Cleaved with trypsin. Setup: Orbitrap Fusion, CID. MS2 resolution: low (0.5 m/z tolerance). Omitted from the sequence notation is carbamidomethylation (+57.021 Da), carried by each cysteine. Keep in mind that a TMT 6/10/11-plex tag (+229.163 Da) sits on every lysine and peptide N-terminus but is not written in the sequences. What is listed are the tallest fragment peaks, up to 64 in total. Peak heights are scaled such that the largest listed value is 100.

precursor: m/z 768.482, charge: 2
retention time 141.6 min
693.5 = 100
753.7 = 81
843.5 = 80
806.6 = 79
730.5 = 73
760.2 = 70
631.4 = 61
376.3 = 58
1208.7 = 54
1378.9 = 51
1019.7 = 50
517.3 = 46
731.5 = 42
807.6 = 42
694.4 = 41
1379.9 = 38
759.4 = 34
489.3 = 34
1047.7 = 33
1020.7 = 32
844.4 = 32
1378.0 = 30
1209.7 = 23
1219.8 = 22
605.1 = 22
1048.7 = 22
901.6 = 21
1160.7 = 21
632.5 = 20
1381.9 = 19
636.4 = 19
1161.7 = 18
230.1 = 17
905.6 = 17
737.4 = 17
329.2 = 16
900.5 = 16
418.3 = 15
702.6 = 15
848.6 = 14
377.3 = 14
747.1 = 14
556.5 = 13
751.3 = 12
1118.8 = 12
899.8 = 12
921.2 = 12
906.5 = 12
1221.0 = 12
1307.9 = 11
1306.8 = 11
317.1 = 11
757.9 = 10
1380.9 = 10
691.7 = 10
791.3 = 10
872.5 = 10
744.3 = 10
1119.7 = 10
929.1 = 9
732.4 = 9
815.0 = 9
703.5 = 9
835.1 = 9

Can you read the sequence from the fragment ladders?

For the precursor at m/z 768.482 in charge state 2+, the neutral mass is 1534.949 Da.

y-ion ladder, read starting at the C-terminus, from H2O plus a proton (19.018):
y1 376.3: +357.3 = K(+229.16)
y3 636.4: +260.1 = a gap that fits E + M, or F + L/I, or L/I + M(+15.99), or P + Y (order open)
y4 693.5: +57.1 = G
y5 806.6: +113.1 = L/I
y6 905.6: +99.0 = V
y7 1019.7: +114.1 = N
y8 1118.8: +99.1 = V
y9 1219.8: +101.0 = T
Delta mass, final y ion to intact peptide (MH+): 316.2 = S with the terminal +229.16

From the N-terminus, the b series, with one proton (1.007) as its origin:
b1 317.1: +316.1 = S with the terminal +229.16
b2 418.3: +101.2 = T
b3 517.3: +99.0 = V
b4 631.4: +114.1 = N
b5 730.5: +99.1 = V
b6 843.5: +113.0 = L/I
b7 900.5: +57.0 = G
b8 1047.7: +147.2 = F
b9 1160.7: +113.0 = L/I
Delta (MH+ - H2O - last b): 357.2 = K(+229.16)

We match the spectrum to STVNVLGFLK, calculated mass 1534.949 Da. These steps cannot tell L from I.

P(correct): 99%
Fragment annotation: 317.1: b1, 376.3: y1, 377.3: y1 isotope, 418.3: b2, 489.3: a3 or y2, 517.3: b3, 631.4: b4, 632.5: b4 isotope, 636.4: y3, 693.5: y4, 694.4: y4 isotope, 730.5: b5, 731.5: b5 isotope, 759.4: precursor-H2O^2, 806.6: y5, 807.6: y5 isotope, 843.5: b6, 844.4: b6 isotope, 900.5: b7, 905.6: y6, 906.5: y6 isotope, 1019.7: y7, 1020.7: y7 isotope, 1047.7: b8, 1048.7: b8 isotope, 1118.8: y8, 1119.7: y8 isotope, 1160.7: b9, 1161.7: b9 isotope, 1219.8: y9, 1221.0: y9 isotope